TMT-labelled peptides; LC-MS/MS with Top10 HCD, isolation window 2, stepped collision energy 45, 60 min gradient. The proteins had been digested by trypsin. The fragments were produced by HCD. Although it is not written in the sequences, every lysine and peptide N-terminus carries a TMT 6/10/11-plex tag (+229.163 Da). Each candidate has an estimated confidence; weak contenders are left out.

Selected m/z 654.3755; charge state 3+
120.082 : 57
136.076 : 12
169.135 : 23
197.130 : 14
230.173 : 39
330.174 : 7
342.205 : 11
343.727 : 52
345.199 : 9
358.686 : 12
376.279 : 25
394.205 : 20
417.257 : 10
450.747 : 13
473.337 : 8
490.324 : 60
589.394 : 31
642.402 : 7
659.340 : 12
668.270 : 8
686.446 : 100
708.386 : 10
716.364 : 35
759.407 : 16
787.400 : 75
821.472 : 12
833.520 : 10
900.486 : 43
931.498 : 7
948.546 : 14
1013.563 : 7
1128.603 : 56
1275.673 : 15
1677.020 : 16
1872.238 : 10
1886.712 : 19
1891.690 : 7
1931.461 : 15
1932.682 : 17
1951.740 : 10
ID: DWQGALLDFPVNK, 99%
Modifications: only the fixed ones; Calculated monoisotopic mass: 1960.0824 Da; Intensity explained: 77%; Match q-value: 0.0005; Measured neutral mass: 1960.105 Da; Residues whose order the peaks leave open: W2-Q3
Labelled peaks: Imm-F 120.082, int PV-CO 169.135, int PV 197.130, intact tag 230.173, int LLD 342.205, y4(2+) 343.727, b1 345.199, y1 376.279, y5(2+) 417.257, y2 490.324, y3 589.394, b3 659.340, y4 686.446, b4 716.364, a5 759.407, b5 787.400, y5 833.520, b6 900.486, y6 948.546, b7 1013.563, b8 1128.603, b9 1275.673